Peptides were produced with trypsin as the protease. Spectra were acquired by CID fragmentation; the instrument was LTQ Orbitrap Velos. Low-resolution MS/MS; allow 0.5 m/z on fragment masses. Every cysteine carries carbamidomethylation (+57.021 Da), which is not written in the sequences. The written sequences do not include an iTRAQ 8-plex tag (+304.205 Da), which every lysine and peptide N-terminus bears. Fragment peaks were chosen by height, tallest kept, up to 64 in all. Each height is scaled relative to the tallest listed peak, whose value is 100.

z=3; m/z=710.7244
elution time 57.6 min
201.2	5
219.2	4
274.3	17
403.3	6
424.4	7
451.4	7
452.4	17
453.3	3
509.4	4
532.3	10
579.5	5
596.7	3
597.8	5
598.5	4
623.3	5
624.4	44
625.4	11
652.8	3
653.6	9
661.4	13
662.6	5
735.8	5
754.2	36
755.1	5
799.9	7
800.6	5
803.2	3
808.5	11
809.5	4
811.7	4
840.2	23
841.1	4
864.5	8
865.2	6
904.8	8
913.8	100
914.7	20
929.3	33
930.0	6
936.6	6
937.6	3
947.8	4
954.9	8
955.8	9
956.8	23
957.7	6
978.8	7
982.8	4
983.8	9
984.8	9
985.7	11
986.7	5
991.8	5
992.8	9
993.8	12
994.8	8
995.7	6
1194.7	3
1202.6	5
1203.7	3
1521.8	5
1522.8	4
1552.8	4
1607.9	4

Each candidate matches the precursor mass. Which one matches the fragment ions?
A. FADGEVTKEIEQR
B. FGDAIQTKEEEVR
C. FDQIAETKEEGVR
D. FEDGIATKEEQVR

B (FGDAIQTKEEEVR). Matched b and y ions by option: 6 for A, 19 for B, 7 for C and 11 for D.

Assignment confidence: 99%
Fragment annotation: 274.3 y2, 403.3 y3, 424.4 a1, 452.4 b1, 453.3 b1 13C, 509.4 b2, 532.3 y4, 597.8 y7++, 624.4 b3, 625.4 b3 13C, 661.4 y5, 662.6 y5 13C, 735.8 b8++, 754.2 y10++, 808.5 b5, 809.5 b5 13C, 811.7 y11++, 840.2 y12++, 864.5 b10++, 929.3 b11++, 936.6 b6, 937.6 b6 13C, 978.8 b12++, 1194.7 y7